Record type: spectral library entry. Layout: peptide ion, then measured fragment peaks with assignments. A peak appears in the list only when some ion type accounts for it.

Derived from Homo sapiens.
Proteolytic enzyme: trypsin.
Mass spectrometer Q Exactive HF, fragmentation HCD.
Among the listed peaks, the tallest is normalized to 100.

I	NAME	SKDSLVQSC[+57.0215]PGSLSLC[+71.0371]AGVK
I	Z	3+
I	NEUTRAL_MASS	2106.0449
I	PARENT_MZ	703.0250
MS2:
147.11:29 "y1"
155.08:21 "internal PG"
173.13:27 "internal SL-CO"
201.12:22 "internal SL"
228.13:19 "internal VQ"
242.11:20 "internal PGS"
303.20:17 "y3"
315.17:17 "internal VQS"
374.24:22 "y4"
531.28:28 "b5"
548.29:41 "y5"
551.80:33 "y11 2+"
630.34:37 "b6"
661.37:32 "y6"
748.40:99 "y7"
827.43:16 "b8-H2O"
845.44:19 "b8"
861.49:43 "y8"
948.52:43 "y9"
1005.55:39 "y10"
1102.59:100 "y11"
1159.54:16 "b11"
Estimated probability: 90%